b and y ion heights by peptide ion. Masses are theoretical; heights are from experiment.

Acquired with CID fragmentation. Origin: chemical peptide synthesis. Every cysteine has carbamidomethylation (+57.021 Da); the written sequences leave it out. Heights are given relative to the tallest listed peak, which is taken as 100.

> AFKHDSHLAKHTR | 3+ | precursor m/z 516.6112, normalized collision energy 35
[175.119]=2 = y1
[271.164]=2 = y4²⁺
[276.167]=10 = y2
[347.208]=7 = b3
[363.224]=7 = y6²⁺
[413.226]=27 = y3
[468.738]=21 = b8²⁺
[475.270]=36 = y8²⁺
[484.267]=13 = b4
[504.257]=22 = b9²⁺
[541.320]=4 = y4
[568.304]=9 = b10²⁺
[599.294]=18 = b5
[601.313]=100 = y10²⁺
[612.358]=21 = y5
[636.833]=24 = b11²⁺
[665.360]=29 = y11²⁺
[687.357]=3 = b12²⁺
[725.442]=7 = y6
[738.895]=3 = y12²⁺
[823.385]=3 = b7
[862.501]=1 = y7

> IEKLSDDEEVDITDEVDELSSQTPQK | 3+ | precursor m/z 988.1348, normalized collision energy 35
[301.169]=2 = y5²⁺
[344.685]=2 = y6²⁺
[371.229]=7 = b3
[372.224]=43 = y3
[388.201]=3 = y7²⁺
[401.203]=1 = b7²⁺
[473.272]=56 = y4
[484.313]=6 = b4
[509.264]=4 = y9²⁺
[530.246]=8 = b9²⁺
[566.778]=5 = y10²⁺
[571.345]=12 = b5
[601.330]=13 = y5
[616.312]=67 = y11²⁺
[637.293]=5 = b11²⁺
[686.372]=11 = b6
[688.362]=52 = y6
[693.835]=16 = b12²⁺
[738.347]=13 = y13²⁺
[744.359]=12 = b13²⁺
[775.394]=77 = y7
[801.399]=19 = b7
[845.413]=27 = y15²⁺
[866.394]=18 = b15²⁺
[888.479]=36 = y8
[930.441]=35 = b8
[952.460]=30 = y17²⁺
[973.442]=36 = b17²⁺
[1017.521]=33 = y9
[1037.963]=56 = b18²⁺
[1059.484]=11 = b9
[1081.503]=13 = y19²⁺
[1094.505]=54 = b19²⁺
[1132.548]=44 = y10
[1138.021]=47 = b20²⁺
[1139.016]=35 = y20²⁺
[1158.552]=18 = b10
[1181.537]=27 = b21²⁺
[1196.530]=11 = y21²⁺
[1231.616]=19 = y11
[1240.046]=8 = y22²⁺
[1245.566]=91 = b22²⁺
[1273.579]=22 = b11
[1296.090]=100 = b23²⁺
[1296.588]=100 = y23²⁺
[1344.617]=27 = b24²⁺
[1360.635]=10 = y24²⁺
[1360.659]=10 = y12
[1386.663]=16 = b12
[1408.646]=9 = b25²⁺
[1425.156]=1 = y25²⁺
[1475.686]=4 = y13
[1487.711]=3 = b13
[1576.734]=3 = y14
[1602.738]=6 = b14
[1689.818]=1 = y15
[1731.781]=4 = b15
[1830.849]=5 = b16

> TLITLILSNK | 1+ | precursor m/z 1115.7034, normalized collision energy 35
[328.223]=12 = b3
[348.188]=12 = y3
[429.271]=20 = b4
[461.272]=70 = y4
[542.355]=71 = b5
[574.356]=55 = y5
[655.439]=100 = b6
[687.440]=69 = y6
[768.523]=43 = b7
[788.488]=42 = y7
[855.555]=10 = b8
[901.572]=31 = y8
[969.598]=14 = b9
[1014.656]=2 = y9

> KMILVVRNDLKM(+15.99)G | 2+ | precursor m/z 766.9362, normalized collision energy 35
[223.075]=3 = y2
[260.143]=5 = b2
[347.165]=1 = y6²⁺
[351.170]=7 = y3
[373.227]=6 = b3
[425.216]=2 = y7²⁺
[464.254]=18 = y4
[486.311]=8 = b4
[524.284]=3 = y9²⁺
[535.313]=6 = b9²⁺
[579.281]=8 = y5
[585.379]=13 = b5
[591.855]=13 = b10²⁺
[637.368]=23 = y11²⁺
[655.902]=100 = b11²⁺
[684.448]=14 = b6
[693.324]=19 = y6
[702.889]=24 = y12²⁺
[729.420]=87 = b12²⁺